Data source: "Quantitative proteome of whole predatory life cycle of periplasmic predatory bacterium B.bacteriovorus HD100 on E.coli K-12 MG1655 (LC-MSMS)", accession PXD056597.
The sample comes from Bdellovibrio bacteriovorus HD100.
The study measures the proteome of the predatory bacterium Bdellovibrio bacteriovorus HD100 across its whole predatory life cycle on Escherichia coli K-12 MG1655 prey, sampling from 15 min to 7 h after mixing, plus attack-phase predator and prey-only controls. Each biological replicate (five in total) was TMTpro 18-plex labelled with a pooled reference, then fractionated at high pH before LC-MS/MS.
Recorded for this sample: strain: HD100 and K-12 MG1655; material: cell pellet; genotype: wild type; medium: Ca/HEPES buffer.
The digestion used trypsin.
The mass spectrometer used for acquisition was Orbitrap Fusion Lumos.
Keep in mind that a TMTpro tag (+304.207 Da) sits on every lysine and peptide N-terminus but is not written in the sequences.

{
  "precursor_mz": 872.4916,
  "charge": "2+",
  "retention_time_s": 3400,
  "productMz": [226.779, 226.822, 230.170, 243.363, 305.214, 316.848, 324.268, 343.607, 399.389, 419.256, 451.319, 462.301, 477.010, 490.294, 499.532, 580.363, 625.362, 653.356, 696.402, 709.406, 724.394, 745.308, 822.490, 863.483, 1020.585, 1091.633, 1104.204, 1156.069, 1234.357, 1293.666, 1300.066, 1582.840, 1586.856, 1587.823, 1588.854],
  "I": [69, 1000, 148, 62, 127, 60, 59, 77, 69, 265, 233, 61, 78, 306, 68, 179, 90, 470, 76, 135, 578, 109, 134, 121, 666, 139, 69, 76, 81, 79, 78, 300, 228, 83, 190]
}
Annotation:
451.319,y1
580.363,y2
709.406,y3
822.490,y4
1020.585,y6
1091.633,y7
419.256,b1
490.294,b2
653.356,b3
724.394,b4
1293.666,b9
462.301,a2
625.362,a3
696.402,a4
863.483,p-H2O 2+
305.214,intact tag
Potential peptides: {"NAYAPTLEEK": "99%"}
PTMs: only the fixed ones | Calculated mass: 1742.9700 Da | Mass error: -0.8 ppm